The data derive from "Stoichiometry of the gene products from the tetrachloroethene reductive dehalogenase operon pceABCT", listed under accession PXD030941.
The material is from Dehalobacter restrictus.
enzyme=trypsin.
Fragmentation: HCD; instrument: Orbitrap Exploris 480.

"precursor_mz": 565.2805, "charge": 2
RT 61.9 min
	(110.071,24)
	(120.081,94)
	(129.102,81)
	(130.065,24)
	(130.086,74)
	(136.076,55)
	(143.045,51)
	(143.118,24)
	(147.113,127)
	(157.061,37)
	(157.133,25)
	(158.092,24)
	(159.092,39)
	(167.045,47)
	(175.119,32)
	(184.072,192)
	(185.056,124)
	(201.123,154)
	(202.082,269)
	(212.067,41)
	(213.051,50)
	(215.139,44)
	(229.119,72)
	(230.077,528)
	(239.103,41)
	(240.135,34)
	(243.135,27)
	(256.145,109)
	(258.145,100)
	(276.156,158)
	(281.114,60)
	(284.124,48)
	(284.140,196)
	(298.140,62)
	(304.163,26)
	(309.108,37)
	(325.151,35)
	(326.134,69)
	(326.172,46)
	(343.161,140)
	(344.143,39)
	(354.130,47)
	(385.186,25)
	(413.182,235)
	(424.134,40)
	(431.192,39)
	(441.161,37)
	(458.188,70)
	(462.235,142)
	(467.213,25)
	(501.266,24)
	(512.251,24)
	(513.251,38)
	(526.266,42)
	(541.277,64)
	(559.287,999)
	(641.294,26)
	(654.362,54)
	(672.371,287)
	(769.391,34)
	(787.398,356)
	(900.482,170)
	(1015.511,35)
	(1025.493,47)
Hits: {"NDLDLPWEK": 0.99}
Modified residues: none | Calculated monoisotopic mass: 1128.5451 Da | Mass error: +1.2 ppm | Bonds covered: 8 of 8 | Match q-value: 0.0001 | Source protein: S-adenosylmethionine synthase (metK, A0A857DKX2) | Protein's organism: Dehalobacter restrictus | Neutral mass: 1128.546 Da | Order not shown by the fragments: none
Peak labels:
129.102  y1-H2O
130.086  y1-NH3
147.113  y1
159.092  Imm-W
201.123  int(DL-CO)
202.082  a2
212.067  b2-H2O
213.051  b2-NH3
229.119  int(DL)
230.077  b2
256.145  int(PW-CO)
258.145  y2-H2O
276.156  y2
284.140  int(PW)
325.151  b3-H2O
326.134  b3-NH3
326.172  int(DLP)
343.161  b3
344.143  int(DLD)
413.182  int(PWE)
441.161  b4-NH3
458.188  b4
462.235  y3
512.251  int(DLPW)
526.266  int(LPWE)
541.277  y4-H2O
559.287  y4
654.362  y5-H2O
672.371  y5
769.391  y6-H2O
787.398  y6
900.482  y7
1015.511  y8